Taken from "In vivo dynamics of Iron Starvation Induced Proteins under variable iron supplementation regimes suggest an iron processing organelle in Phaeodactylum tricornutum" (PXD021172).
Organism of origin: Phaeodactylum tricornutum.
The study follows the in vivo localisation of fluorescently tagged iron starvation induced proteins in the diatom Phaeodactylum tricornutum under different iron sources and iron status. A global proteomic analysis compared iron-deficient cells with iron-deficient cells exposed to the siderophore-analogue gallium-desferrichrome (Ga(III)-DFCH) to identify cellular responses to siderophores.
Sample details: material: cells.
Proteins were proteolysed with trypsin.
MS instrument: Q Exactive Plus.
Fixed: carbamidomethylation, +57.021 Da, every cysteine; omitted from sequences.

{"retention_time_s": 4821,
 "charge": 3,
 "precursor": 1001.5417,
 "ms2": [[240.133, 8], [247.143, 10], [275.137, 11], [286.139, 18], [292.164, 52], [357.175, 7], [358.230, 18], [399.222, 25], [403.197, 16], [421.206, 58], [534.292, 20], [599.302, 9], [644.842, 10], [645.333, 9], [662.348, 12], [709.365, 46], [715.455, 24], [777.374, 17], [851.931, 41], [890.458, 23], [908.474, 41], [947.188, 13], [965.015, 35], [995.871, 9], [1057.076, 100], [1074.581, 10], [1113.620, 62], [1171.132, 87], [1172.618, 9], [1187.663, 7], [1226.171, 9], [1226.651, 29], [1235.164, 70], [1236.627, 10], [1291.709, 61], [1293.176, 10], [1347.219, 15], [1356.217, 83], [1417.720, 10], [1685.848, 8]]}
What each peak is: 715.455: y6; 358.230: y6++; 644.842: y11++; 1417.720: y12 +E; 709.365: y12++; 851.931: y15++ +GID; 908.474: y16++ +L; 965.015: y17++ +I; 1057.076: y19++ +IA; 1113.620: y20++ +I; 1171.132: y21++ +D; 1235.164: y22++ +Q; 1291.709: y23++ +L; 1356.217: y24++ +E; 947.188: y25+++ +K; 292.164: b2 +YK; 421.206: b3 +E; 534.292: b4 +L; 662.348: b5 +Q; 777.374: b6 +D; 890.458: b7 +I; 1074.581: b9 +IA; 1187.663: b10 +I; 1226.651: y22-NH3++; 1347.219: y24-H2O++; 275.137: b2-NH3; 403.197: b3-H2O; 995.871: precursor-NH3+++; 286.139: internal-GID; 357.175: internal-LQD; 399.222: internal-LGID
Proposed peptide: YKELQDIIAILGIDELSEEDRLTVAR
Est. probability: 0.90
Runners-up: nothing close
Modified residues: none
Chemical formula: C132H220N34O45
Monoisotopic mass: 3001.5972 Da
Mass error: +2.0 ppm
Matched intensity: 93%
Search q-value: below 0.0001
From protein: ATP synthase subunit beta, chloroplastic (atpB, A0T0D2)
Protein positions: 382-407
Protein's organism: Phaeodactylum tricornutum
Measured neutral mass: 3001.603 Da
Residues whose order the peaks leave open: I8-A9, G12-D14, L16-D20, R21-R26